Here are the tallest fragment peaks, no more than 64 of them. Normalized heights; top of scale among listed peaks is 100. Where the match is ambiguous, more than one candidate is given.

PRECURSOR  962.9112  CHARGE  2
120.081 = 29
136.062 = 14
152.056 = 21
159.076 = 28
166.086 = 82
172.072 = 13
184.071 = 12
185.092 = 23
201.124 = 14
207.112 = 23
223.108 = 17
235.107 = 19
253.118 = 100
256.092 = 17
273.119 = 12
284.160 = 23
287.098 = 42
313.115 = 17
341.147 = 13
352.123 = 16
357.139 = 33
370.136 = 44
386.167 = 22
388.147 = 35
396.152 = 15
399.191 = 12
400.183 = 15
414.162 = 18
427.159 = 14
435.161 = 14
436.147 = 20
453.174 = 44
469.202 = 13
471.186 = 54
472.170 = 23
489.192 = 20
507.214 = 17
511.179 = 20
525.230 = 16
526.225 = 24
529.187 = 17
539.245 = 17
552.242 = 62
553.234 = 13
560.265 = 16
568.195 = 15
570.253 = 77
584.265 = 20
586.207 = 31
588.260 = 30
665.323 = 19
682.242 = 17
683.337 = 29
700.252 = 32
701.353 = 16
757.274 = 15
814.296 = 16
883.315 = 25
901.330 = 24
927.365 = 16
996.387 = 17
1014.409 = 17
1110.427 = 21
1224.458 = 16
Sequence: GGGDTTVIGGPSGDDGGNSASF
Reliability: 90%
Monoisotopic mass: 1923.8082 Da; Mass error: -0.2 ppm; Explained intensity: 52%; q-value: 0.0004; Precursor neutral mass: 1923.808 Da; Order not fixed by the main ion series: P11-G17, N18-A20
Fragment assignments:
y2 253.118
y1 166.086
b7-H2O 570.253
b6-H2O 471.186
b5-H2O 370.136
b4 287.098
b5 388.147
internal PSGD 357.139
b7 588.260
b8-H2O 683.337
immonium F 120.081
internal SA 159.076
internal PS 185.092
internal PSGDD 472.170
y12 1110.427
b6 489.192
y2-H2O 235.107
internal PSGDDG 529.187
y5-H2O 507.214
y5 525.230
b8 701.353
y14 1224.458
a7 560.265
internal TV 201.124
b3 172.072
internal NSA 273.119

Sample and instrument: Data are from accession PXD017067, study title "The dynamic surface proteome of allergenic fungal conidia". The study profiles surface-exposed and secreted proteins of allergenic fungal conidia by trypsin shaving, comparing the Aspergillus fumigatus surface proteome across growth temperatures and germination stages, and extends the comparison to Alternaria alternata, Penicillium rubens and Cladosporium herbarum. The sample: strain: CEA10; material: resting conidia. Enzymatic digestion was performed using trypsin. Acquisition instrument: Q Exactive.